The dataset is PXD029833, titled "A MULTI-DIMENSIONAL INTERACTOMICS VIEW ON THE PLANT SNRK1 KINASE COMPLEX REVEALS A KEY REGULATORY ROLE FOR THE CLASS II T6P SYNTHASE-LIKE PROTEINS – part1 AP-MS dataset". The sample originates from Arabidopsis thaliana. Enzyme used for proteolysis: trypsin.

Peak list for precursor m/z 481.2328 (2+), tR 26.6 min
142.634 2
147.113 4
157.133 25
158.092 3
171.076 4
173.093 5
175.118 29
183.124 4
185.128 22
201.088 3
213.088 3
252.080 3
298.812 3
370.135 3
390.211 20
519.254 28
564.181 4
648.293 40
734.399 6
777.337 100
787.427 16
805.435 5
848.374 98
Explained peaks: 157.133: a2; 158.092: y1-NH3; 173.093: internal-AE-CO; 175.118: y1; 185.128: b2; 201.088: internal-AE; 390.211: y3; 519.254: y4; 648.293: y5; 777.337: y6; 848.374: y7
Leading candidate: IAEEESQR
Confidence: 99%
Could also be: none close
Elemental formula: C38H64N12O17 | Calculated monoisotopic mass: 960.4512 Da | Mass error: -0.2 ppm | Share of listed intensity explained: 86% | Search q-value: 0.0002 | Protein: Proteasome subunit beta type-4 (PBG1, Q7DLR9) | Location: 16-23 | Measured neutral mass: 960.451 Da